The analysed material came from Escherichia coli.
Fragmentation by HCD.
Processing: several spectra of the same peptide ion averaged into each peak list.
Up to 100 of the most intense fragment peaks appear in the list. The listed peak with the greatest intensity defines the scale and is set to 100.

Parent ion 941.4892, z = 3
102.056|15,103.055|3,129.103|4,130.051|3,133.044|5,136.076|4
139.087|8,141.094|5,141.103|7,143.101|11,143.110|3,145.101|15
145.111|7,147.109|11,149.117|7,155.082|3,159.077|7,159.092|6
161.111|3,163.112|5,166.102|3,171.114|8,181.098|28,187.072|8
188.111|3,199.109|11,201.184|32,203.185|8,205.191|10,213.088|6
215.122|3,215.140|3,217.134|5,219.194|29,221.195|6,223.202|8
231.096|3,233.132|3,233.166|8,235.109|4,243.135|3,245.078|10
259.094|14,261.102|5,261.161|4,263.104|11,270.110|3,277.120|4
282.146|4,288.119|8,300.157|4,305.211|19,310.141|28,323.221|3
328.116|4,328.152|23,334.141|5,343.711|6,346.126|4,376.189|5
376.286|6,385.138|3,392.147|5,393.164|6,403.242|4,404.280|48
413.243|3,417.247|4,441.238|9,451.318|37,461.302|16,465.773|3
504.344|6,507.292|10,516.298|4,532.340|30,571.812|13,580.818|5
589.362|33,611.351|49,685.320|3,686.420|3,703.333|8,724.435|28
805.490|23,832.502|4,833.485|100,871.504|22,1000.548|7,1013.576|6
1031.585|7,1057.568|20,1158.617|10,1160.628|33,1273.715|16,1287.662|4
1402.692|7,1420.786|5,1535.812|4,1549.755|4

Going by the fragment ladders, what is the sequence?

Precursor at m/z 941.4892 and 3+, hence neutral mass 2821.446 Da.

y ions read from the C-terminal end; the starting point is water plus a proton (19.018):
y1 451.318: +432.300 = K(+304.21)
y? 611.351: +160.033 = a gap, perhaps C + G
y? 724.435: +113.084 = L/I
y? 871.504: +147.069 = F
y? 1000.548: +129.044 = E
y? 1057.568: +57.020 = G
y? 1158.617: +101.049 = T
y? 1287.662: +129.045 = E
y? 1402.692: +115.030 = D
y? 1549.755: +147.063 = F
End of the y ladder to MH+: 1272.70 = a stretch of undetermined residues

b ladder (N-terminus first), start = proton (1.007):
b1 404.280: +403.273 = V with the terminal +304.21
b2 461.302: +57.022 = G
b3 532.340: +71.038 = A
b4 589.362: +57.022 = G
b5 686.420: +97.058 = P
b6 833.485: +147.065 = F
b8 1031.585: +198.100 = a gap, perhaps P + T
b9 1160.628: +129.043 = E
b10 1273.715: +113.087 = L/I
b11 1420.786: +147.071 = F
b12 1535.812: +115.026 = D

Sequence with mass gaps: (itraq8)-VGAGPF(198.100 Da)ELFDETGEFL(160.033 Da)K(itraq8). I and L are not distinguished.

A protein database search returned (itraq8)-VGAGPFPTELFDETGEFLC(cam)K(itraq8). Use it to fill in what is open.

198.100 = PT (calculated 198.100)
160.033 = C(cam) (calculated 160.031)
Total: 2821.446 Da calculated, 2821.446 Da from the precursor.

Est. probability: 99%
Annotation:
b6: 833.485
y2: 611.351
b1: 404.280
y1: 451.318
b9: 1160.628
b4: 589.362
b3: 532.340
int PTE-18: 310.141
int PT-18: 181.098
y3: 724.435
a6: 805.490
int PTE: 328.152
y4: 871.504
y6: 1057.568
intact tag: 305.211
b2: 461.302
b10: 1273.715
Imm-E: 102.056
int PT: 199.109
int FD: 263.104
int DE: 245.078
y7: 1158.617
int PTEL: 441.238
int PTELFD: 703.333
int LF-28: 233.166
int PT-28: 171.114
int ETG: 288.119
int GE: 187.072
y9: 1402.692
b8: 1031.585
y5: 1000.548
int TG: 159.077
b8-18: 1013.576
int TE-18: 213.088
a3: 504.344
a1: 376.286
b11: 1420.786
int GEF: 334.141
Imm-C(cam): 133.044
int LFD: 376.189
int FDE: 392.147
int DET: 346.126
int FD-28: 235.109
int LF: 261.161
b12: 1535.812
int EF: 277.120
int DET-18: 328.116
y10: 1549.755
y8: 1287.662
int TE: 231.096
b5: 686.420
int GP: 155.082
int EL: 243.135
int EL-28: 215.140
int ETG-18: 270.110